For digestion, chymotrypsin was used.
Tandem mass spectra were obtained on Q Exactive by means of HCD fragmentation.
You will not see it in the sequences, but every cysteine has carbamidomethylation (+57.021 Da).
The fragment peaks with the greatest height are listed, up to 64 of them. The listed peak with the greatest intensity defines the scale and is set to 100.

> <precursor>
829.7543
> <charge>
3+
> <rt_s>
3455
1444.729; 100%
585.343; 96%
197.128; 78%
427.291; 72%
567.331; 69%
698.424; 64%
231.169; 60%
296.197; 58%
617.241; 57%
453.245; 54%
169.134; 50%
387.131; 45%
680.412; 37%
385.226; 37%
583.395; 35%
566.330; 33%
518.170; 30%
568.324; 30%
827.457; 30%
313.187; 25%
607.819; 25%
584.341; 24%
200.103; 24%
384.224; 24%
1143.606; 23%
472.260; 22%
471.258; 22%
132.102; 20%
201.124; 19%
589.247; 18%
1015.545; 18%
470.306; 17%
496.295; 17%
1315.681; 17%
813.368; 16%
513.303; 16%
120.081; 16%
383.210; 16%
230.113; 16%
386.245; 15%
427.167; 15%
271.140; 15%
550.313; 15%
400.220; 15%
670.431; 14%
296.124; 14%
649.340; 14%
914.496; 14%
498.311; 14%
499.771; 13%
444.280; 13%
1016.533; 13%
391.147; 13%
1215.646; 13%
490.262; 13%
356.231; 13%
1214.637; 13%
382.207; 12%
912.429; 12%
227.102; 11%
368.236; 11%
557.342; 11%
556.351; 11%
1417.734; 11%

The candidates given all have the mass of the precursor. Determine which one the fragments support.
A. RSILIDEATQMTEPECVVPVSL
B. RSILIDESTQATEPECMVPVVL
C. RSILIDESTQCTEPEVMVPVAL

Pick B, RSILIDESTQATEPECMVPVVL. Per candidate, the matched b and y ions number 5 for A, 14 for B and 8 for C.

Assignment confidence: 0.99
Peaks accounted for: 132.102: y1, 231.169: y2, 296.197: int. VPV, 387.131: int. PEC, 391.147: int. CMV, 427.291: y4, 470.306: b4, 499.771: b9-NH3 2+, 518.170: int. PECM, 583.395: b5, 607.819: b11 2+, 617.241: int. PECMV, 649.340: b12-H2O 2+, 680.412: b6-H2O, 698.424: b6, 827.457: b7, 914.496: b8, 1015.545: b9, 1143.606: b10, 1214.637: b11, 1215.646: b11 iso1, 1315.681: b12, 1444.729: b13